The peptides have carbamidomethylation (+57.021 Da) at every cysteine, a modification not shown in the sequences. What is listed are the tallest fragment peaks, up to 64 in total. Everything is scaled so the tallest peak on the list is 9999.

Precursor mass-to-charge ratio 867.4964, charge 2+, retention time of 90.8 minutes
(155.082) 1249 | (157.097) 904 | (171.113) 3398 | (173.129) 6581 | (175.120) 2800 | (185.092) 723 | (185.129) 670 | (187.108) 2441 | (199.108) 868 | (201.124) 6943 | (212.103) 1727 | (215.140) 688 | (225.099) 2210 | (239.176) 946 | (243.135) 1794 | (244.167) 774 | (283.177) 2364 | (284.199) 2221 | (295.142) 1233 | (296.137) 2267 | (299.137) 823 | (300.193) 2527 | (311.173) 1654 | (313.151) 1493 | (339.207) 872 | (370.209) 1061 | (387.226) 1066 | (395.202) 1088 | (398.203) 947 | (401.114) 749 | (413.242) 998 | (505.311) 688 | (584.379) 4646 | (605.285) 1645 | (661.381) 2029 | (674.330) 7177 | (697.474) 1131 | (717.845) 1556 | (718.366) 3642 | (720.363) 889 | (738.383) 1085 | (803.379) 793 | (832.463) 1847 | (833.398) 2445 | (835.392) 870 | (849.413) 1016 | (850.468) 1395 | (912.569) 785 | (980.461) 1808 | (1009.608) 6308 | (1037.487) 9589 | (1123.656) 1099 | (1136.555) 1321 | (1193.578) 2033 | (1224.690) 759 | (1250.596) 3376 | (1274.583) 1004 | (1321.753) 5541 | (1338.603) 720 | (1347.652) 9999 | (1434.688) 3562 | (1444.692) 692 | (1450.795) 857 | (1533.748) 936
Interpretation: VAIEPTNPSQLPQLVK (confident)
Elemental formula: C78H132N20O24
Calculated mass: 1732.9723 Da
Precursor mass error: +3.4 ppm
Intensity explained: 25%
Order not shown by the fragments: V1-A2, S9-Q10, P12-K16
Peak identities:
b2+	171.113
b3+	284.199
int. PTN-H2O	295.142
int. NPS	299.137
int. PTN	313.151
int. QLP	339.207
b4+	413.242
y9++	505.311
y5+	584.379
y12++	661.381
y6+	697.474
y8+	912.569
y9+	1009.608
y10+	1123.656
y11+	1224.690
y12+	1321.753
y13+	1450.795
Further peaks fit a co-eluting peptide: SIVSPGGVGFDINCGVR, 2+, precursor 867.44. Ions: y1+ 175.120, b2+ 201.124, b3+ 300.193, b4+ 387.226, y5+ 605.285, y6+ 718.366, y7+ 833.398, y9+ 1037.487, y10+ 1136.555, y11+ 1193.578, y12+ 1250.596, y13+ 1347.652, y14+ 1434.688, y15+ 1533.748

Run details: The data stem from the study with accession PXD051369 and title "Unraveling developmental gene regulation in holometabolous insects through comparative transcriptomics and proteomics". organism=Bombyx mori. Sample conditions: material: whole animal; time: pupa, day 3 post-pupation; stage: pupa. Digestion of the proteins employed trypsin. Mass spectrometer Orbitrap Exploris 480, fragmentation HCD.